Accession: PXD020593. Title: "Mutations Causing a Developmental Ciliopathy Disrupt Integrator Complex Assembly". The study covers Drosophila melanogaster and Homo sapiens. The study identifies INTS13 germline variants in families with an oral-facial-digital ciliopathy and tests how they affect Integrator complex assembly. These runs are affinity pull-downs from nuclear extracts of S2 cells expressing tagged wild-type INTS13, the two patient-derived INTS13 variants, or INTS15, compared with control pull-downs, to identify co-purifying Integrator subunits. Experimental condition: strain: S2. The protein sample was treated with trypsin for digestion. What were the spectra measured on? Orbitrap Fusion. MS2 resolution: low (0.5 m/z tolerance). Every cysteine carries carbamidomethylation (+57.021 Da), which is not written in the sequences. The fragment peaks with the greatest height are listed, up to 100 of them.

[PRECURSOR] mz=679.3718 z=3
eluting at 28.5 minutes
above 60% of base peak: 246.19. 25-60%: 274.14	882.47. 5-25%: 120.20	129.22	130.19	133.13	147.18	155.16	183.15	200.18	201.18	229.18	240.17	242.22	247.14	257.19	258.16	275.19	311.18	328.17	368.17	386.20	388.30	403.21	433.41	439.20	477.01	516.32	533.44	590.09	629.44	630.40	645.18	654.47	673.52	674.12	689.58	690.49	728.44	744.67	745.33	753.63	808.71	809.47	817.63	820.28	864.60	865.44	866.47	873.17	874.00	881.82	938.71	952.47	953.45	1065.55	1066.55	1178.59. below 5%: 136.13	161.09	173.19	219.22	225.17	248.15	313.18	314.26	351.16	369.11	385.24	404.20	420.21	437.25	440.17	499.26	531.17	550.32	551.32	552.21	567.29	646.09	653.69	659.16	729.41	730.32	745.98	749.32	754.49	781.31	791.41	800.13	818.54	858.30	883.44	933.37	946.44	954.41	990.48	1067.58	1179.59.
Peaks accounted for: 147.18 -> y1 +K, 275.19 -> y2 +Q, 388.30 -> y3 +L, 516.32 -> y4 +Q, 629.44 -> y5 +L, 728.44 -> y6 +V, 865.44 -> y7 +H, 952.47 -> y8 +S, 1065.55 -> y9 +L, 533.44 -> y9++, 689.58 -> y12++ +AQI, 753.63 -> y13++ +Q, 817.63 -> y14++ +Q, 882.47 -> y15++ +E, 938.71 -> y16++ +L, 274.14 -> b2 +CL, 403.21 -> b3 +E, 531.17 -> b4 +Q, 730.32 -> b6 +QA, 858.30 -> b7 +Q, 257.19 -> y2-H2O, 258.16 -> y2-NH3, 499.26 -> y4-NH3, 744.67 -> y13-H2O++, 808.71 -> y14-H2O++, 133.13 -> a1, 246.19 -> a2, 873.17 -> y15-H2O++ or b15-NH3++, 673.52 -> prec-H2O+++, 404.20 -> b3 M+1, 630.40 -> y5 M+1, 729.41 -> y6 M+1, 866.47 -> y7 M+1, 953.45 -> y8 M+1
Match: CLEQQAQILSHVLQLQK, 0.99
Chemical formula: C88H150N26O27S
Monoisotopic mass: 2035.0884 Da
Intensity explained: 56%
Bond coverage: 16 of 16
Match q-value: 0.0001
Protein match: RE17389p (Dmel\CG7239, Q9VMM3)
Residues: 432-448
Protein's organism: Drosophila melanogaster
Measured neutral mass: 2035.094 Da
Residues the ladder does not order: none